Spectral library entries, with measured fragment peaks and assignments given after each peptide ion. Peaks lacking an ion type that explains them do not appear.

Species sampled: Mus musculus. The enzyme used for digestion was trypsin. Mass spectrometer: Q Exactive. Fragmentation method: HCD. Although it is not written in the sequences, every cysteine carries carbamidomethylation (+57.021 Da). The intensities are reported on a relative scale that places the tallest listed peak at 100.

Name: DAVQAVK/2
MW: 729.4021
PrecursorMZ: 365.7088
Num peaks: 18
72.082 58 Imm-V
84.045 9 Imm-Q-NH3
84.082 38 Imm-K-NH3
88.040 17 a1+
129.103 40 y1-H2O+
130.087 30 y1-NH3+
147.113 54 y1+
159.077 100 a2+
187.072 48 b2+
228.135 13 internal VQ
246.182 11 y2+
272.678 9 y5++
299.172 24 internal AVQ
317.219 24 y3+
427.268 9 y4-H2O+
428.252 20 y4-NH3+
445.278 26 y4+
544.347 26 y5+
Est. probability: 0.99